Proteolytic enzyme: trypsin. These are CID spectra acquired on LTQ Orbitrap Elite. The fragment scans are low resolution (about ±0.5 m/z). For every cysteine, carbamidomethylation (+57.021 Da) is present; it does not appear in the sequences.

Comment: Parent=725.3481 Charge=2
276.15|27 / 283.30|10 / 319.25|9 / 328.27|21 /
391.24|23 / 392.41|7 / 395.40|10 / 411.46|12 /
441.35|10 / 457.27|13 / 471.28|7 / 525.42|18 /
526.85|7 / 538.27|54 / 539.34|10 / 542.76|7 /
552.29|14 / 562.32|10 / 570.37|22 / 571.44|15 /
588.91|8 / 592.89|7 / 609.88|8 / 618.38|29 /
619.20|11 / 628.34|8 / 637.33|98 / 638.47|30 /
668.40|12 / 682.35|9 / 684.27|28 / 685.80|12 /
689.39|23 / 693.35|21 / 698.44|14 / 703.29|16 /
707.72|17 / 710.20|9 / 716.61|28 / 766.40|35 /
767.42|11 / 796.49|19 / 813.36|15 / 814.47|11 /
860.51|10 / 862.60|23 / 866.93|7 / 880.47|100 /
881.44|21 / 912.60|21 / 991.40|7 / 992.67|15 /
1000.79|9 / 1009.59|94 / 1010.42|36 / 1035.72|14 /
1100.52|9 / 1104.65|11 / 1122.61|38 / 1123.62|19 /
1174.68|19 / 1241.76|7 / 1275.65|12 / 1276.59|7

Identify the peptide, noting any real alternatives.
VDILENEVM(+15.99)DTR, probability 99%

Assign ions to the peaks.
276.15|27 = y2+ / 283.30|10 = ? / 319.25|9 = ? / 328.27|21 = b3+ /
391.24|23 = y3+ / 392.41|7 = y3+ isotope / 395.40|10 = ? / 411.46|12 = ? /
441.35|10 = b4+ / 457.27|13 = ? / 471.28|7 = ? / 525.42|18 = ? /
526.85|7 = ? / 538.27|54 = y4+ / 539.34|10 = y4+ isotope / 542.76|7 = ? /
552.29|14 = b5-H2O+ / 562.32|10 = ? / 570.37|22 = b5+ / 571.44|15 = ? /
588.91|8 = ? / 592.89|7 = ? / 609.88|8 = ? / 618.38|29 = y10++ /
619.20|11 = ? / 628.34|8 = ? / 637.33|98 = y5+ / 638.47|30 = y5+ isotope /
668.40|12 = ? / 682.35|9 = ? / 684.27|28 = b6+ / 685.80|12 = ? /
689.39|23 = ? / 693.35|21 = ? / 698.44|14 = ? / 703.29|16 = ? /
707.72|17 = ? / 710.20|9 = ? / 716.61|28 = parent-H2O++ / 766.40|35 = y6+ /
767.42|11 = y6+ isotope / 796.49|19 = b7-NH3+ / 813.36|15 = b7+ / 814.47|11 = ? /
860.51|10 = ? / 862.60|23 = ? / 866.93|7 = ? / 880.47|100 = y7+ /
881.44|21 = y7+ isotope / 912.60|21 = b8+ / 991.40|7 = y8-H2O+ / 992.67|15 = ? /
1000.79|9 = ? / 1009.59|94 = y8+ / 1010.42|36 = y8+ isotope / 1035.72|14 = ? /
1100.52|9 = ? / 1104.65|11 = ? / 1122.61|38 = y9+ / 1123.62|19 = y9+ isotope /
1174.68|19 = b10+ / 1241.76|7 = ? / 1275.65|12 = b11+ / 1276.59|7 = b11+ isotope

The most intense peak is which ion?
Assignment for m/z 880.47: y7+, i.e. the last 7 residues (NEVMDTR), charge 1+.

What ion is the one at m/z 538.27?
m/z 538.27 is due to y4+, that is, the last 4 residues (MDTR), charge 1+.

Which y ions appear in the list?
y2, y3, y4, y5, y6, y7, y8, y9 and y10.

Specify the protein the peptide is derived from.
Glutathione S-transferase (A0A8C0SMQ6), residues 182 to 193 (not unique: other genes encoding it, 5).